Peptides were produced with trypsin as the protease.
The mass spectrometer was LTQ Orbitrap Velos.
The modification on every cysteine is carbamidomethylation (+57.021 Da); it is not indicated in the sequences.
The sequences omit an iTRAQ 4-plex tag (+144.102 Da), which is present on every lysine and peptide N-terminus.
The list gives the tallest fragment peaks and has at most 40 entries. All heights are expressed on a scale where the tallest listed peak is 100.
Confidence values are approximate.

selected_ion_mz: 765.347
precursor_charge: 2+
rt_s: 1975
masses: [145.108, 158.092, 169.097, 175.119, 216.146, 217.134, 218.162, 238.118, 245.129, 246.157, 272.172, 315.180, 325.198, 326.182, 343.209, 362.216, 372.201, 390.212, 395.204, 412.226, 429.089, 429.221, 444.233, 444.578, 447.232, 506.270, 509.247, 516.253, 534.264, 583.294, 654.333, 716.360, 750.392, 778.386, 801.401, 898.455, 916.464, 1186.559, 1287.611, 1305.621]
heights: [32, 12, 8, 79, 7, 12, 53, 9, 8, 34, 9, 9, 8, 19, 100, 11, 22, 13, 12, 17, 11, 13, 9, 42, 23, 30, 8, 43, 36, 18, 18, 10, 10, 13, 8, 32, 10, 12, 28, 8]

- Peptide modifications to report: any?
  Yes, it is modified: phosphorylation on S11.

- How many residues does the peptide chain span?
  Residue count: 14.

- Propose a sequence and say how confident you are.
  TGSGSPFAGNS(ph)PAR, probability 99%

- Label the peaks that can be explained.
  * 145.108 = tag ion
* 158.092 = y1-17
* 169.097 = PA internal
* 175.119 = y1
* 217.134 = PF-28 internal
* 218.162 = a1
* 245.129 = PF internal
* 246.157 = b1
* 325.198 = y3-18
* 326.182 = y3-17
* 343.209 = y3
* 362.216 = a3
* 372.201 = b3-18
* 390.212 = b3
* 412.226 = y4-98
* 429.221 = b4-18
* 447.232 = b4
* 506.270 = a5
* 516.253 = b5-18
* 534.264 = b5
* 583.294 = y6-98
* 654.333 = y7-98
* 716.360 = p-98(2+)
* 750.392 = a7
* 778.386 = b7
* 801.401 = y8-98
* 898.455 = y9-98
* 1186.559 = b12-98

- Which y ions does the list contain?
  y1 and y3.

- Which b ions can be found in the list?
  b1, b3, b4, b5 and b7.

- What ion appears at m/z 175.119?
  The peak at m/z 175.119 is assigned to y1, which represents the last residue (R), charge 1+.